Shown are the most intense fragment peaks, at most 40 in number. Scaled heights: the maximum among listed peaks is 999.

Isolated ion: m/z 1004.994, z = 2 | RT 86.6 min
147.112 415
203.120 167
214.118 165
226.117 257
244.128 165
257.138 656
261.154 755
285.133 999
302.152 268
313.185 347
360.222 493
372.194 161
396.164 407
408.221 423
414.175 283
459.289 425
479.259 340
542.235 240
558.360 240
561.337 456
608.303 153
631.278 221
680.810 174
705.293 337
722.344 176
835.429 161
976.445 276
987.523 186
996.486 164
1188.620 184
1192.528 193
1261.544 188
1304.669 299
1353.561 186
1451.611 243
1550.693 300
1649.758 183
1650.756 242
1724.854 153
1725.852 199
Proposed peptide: HFEQYGTLTDC[Carbamidomethyl]VVVVNK 99%
PTMs: carbamidomethylation on C11
Elemental formula: C89H137N23O28S
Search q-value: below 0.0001
From protein: Heteroous nuclear ribonucleoprotein A0 (HNRNPA0, A0A671YDI5)
Position in protein: 25-41
Organism: Sparus aurata
Residues whose order the peaks leave open: H1-F2, G6-L8, T9-D10, C11-V12
Peaks accounted for: {"y1": 147.112, "y2": 261.154, "y3": 360.222, "y4": 459.289, "y5": 558.360, "y12": 1304.669, "y15": 1724.854, "b2": 285.133, "b3": 414.175, "b4": 542.235, "b5": 705.293, "b8": 976.445, "b10": 1192.528, "b12": 1451.611, "b13": 1550.693, "b14": 1649.758, "y2-17": 244.128, "b3-18": 396.164, "a2": 257.138, "p-17(2+)": 996.486, "internal VN": 214.118, "internal VVN": 313.185, "b14 M+1": 1650.756, "y15 M+1": 1725.852}

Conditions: The sample material stems from Sparus aurata. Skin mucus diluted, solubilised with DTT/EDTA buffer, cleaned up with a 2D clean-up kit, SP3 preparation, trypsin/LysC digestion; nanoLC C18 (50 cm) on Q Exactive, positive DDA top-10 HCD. The sample: material: skin mucus; treatment: hypoxia. The sample was digested using trypsin. Run on Q Exactive.